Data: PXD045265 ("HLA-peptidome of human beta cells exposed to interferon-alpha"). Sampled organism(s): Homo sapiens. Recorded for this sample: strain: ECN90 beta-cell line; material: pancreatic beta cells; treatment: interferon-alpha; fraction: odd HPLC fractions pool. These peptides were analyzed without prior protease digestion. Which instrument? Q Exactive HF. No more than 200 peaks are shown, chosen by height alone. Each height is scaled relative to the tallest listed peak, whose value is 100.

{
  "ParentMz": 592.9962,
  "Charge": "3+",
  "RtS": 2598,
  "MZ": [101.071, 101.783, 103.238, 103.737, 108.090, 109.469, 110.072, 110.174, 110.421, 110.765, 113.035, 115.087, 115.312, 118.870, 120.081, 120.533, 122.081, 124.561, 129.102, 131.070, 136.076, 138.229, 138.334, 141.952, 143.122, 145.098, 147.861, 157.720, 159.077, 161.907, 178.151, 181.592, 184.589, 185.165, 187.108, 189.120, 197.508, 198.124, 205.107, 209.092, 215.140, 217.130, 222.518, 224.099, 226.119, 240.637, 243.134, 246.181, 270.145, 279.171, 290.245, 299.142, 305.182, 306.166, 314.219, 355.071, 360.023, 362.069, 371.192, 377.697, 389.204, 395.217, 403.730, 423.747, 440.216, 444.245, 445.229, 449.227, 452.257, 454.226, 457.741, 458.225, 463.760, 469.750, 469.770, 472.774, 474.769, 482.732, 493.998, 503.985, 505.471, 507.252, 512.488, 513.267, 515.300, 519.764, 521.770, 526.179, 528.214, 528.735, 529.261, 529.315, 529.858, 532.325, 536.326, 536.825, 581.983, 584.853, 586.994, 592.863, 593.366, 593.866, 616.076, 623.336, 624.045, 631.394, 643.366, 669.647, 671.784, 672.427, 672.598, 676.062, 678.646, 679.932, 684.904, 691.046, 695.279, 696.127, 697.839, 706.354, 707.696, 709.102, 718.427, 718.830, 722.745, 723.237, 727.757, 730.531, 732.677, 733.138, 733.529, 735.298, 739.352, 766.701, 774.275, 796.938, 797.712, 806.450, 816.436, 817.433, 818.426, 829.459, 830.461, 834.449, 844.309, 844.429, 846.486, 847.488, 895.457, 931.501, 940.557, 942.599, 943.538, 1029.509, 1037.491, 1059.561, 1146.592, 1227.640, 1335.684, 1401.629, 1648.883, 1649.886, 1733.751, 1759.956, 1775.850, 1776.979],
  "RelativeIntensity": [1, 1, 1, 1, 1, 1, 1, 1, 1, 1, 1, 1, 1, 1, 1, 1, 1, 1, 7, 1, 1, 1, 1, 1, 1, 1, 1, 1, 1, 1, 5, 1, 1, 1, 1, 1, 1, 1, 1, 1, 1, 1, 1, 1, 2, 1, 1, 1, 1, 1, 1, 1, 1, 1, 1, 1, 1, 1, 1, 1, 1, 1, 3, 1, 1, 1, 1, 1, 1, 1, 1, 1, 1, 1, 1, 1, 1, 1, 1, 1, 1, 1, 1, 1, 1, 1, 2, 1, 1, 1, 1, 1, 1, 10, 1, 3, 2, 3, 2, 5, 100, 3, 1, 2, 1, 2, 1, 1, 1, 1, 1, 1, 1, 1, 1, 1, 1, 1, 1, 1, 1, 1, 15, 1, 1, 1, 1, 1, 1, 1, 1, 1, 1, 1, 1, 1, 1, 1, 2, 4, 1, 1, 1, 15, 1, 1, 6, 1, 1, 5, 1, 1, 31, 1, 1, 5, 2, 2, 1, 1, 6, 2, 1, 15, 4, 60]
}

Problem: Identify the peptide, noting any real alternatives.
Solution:
  KGKKDNYPQSVPRLF - 99%

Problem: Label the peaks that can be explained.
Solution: 1776.979 [p] | 943.538 [y8] | 718.427 [y6] | 834.449 [b7] | 532.325 [y4] | 1648.883 [y14] | 846.486 [y7] | 1059.561 [b9] | 931.501 [b8] | 623.336 [b11++] | 1146.592 [b10] | 631.394 [y5] | 226.119 [int(PQ)] | 1649.886 [y14 iso1] | 816.436 [b7-H2O] | 1227.640 [b11-H2O] | 586.994 [p-H2O+++] | 521.770 [b9-NH3++] | 136.076 [Y immonium] | 463.760 [y8-NH3++] | 457.741 [b8-NH3++] | 829.459 [y7-NH3] | 1335.684 [y11] | 847.488 [y7 iso1] | 198.124 [int(PQ-CO)] | 806.450 [b14++] | 423.747 [y7++] | 515.300 [y4-NH3] | 314.219 [b3] | 120.081 [F immonium] | 279.171 [y2] | 830.461 [y7-NH3 iso1] | 187.108 [int(SV)] | 101.071 [Q immonium]

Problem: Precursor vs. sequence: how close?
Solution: The m/z calculates to 592.9967, so the error is -0.8 ppm.

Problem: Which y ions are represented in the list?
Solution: y2, y4, y5, y6, y7, y8, y11 and y14.